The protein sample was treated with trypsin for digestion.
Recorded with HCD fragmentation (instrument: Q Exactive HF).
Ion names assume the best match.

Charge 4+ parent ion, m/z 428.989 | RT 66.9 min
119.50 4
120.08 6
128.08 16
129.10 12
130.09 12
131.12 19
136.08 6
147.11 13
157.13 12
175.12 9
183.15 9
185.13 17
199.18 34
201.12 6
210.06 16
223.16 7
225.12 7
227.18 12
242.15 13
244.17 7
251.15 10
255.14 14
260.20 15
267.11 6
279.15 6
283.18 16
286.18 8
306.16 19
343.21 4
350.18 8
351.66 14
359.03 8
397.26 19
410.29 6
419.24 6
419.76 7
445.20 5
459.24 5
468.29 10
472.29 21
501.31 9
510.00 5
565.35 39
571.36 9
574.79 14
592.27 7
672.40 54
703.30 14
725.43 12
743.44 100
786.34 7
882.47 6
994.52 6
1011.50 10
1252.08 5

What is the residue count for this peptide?
It has 15 residues.

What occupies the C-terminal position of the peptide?
Lysine (K)

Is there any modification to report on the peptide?
None.

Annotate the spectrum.
129.10 -> y1-H2O | 130.09 -> y1-NH3 | 147.11 -> y1 | 199.18 -> a2 | 227.18 -> b2 | 260.20 -> y2 | 283.18 -> y5++ | 306.16 -> int(PAH) | 343.21 -> b6-NH3++ | 397.26 -> y3 | 419.24 -> int(PAHL) | 468.29 -> y4 | 565.35 -> y5 | 574.79 -> y10++ | 592.27 -> int(PIHED) | 882.47 -> y8 | 1011.50 -> y9

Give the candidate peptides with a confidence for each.
ILQPIHEDTTPAHLK
Match probability: 99%
Other candidates: n/a

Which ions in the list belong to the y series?
y1, y2, y3, y4, y5, y8, y9 and y10.

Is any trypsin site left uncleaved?
None were missed.

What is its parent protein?
K Homology domain-containing protein (CELE_E02D9.1, Q8MXD9, Caenorhabditis elegans), residues 227 to 241.